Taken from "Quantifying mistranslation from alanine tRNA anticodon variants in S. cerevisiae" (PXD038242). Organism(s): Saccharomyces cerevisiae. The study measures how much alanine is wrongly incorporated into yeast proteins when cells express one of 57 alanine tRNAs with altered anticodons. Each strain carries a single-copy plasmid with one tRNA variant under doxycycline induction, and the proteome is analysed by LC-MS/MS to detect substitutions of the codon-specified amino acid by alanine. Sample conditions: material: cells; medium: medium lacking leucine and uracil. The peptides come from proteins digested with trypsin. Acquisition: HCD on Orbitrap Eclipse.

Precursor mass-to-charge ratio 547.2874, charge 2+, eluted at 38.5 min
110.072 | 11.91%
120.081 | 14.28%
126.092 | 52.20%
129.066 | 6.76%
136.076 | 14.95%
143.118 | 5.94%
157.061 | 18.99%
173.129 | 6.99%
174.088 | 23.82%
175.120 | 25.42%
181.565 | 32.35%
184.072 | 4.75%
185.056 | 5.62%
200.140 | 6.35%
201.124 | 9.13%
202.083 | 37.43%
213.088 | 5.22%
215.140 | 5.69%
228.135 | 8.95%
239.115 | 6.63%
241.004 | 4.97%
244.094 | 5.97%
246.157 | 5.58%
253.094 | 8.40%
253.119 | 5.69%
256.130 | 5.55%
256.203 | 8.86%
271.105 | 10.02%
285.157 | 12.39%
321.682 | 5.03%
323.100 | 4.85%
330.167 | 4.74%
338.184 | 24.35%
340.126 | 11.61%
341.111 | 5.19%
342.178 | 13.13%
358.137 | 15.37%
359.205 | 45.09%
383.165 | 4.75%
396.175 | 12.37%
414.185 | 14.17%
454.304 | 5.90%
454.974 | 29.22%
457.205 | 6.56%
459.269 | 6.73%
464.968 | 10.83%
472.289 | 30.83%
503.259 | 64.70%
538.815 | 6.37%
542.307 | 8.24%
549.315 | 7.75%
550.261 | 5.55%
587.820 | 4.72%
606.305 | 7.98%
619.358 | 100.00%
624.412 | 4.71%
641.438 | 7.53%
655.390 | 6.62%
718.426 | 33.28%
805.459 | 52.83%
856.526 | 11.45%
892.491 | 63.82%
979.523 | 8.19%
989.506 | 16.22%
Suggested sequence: NSSSVFLPSR [99%]
Theoretical neutral mass: 1092.5564 Da
Share of listed intensity explained: 48%
Backbone bonds with an ion: 8 of 9
Observed mass: 1092.560 Da
Order not shown by the fragments: P8-S9
Assignments: 619.358 = y_5; 892.491 = y_8; 805.459 = y_7; 359.205 = y_3; 202.083 = b_2; 718.426 = y_6; 472.289 = y_4; 175.120 = y_1; 174.088 = a_2; 358.137 = b_4-H2O; 120.081 = Imm-F; 342.178 = y_3-NH3; 271.105 = b_3-H2O; 979.523 = y_9; 457.205 = b_5-H2O; 185.056 = b_2-NH3; 184.072 = b_2-H2O